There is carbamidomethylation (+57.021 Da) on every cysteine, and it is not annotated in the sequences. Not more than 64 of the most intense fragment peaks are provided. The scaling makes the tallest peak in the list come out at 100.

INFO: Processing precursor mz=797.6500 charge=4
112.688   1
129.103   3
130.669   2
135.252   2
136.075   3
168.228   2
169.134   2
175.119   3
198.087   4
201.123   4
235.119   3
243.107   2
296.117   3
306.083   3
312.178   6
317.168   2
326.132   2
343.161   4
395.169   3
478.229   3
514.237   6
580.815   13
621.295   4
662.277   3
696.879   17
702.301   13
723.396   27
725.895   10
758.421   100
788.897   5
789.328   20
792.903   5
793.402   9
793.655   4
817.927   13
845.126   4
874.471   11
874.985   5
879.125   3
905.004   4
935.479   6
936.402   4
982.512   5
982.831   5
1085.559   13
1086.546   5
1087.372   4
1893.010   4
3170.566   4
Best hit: QNTGGSQLHSENSVIGQGPPLPHQPPPAWR picked at isotope +1 40%; QNTGGSQLHSEN[Deamidated]SVIGQGPPLPHQPPPAWR 10%; QNTGGSQ[Deamidated]LHSENSVIGQGPPLPHQPPPAWR 5%
Precursor neutral mass: 3186.571 Da (M+1 peak)
Fragment annotation for the first candidate: y1 (175.119); b2 (243.107); b13-NH3(2+) (662.277); y12(2+) (696.879); y6 (723.396); prec-H2O(4+) (792.903); y15(2+) (817.927); y16(2+) (874.471); y9 (1085.559)

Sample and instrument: Sample origin: Homo sapiens. MS2 fragmentation method: HCD.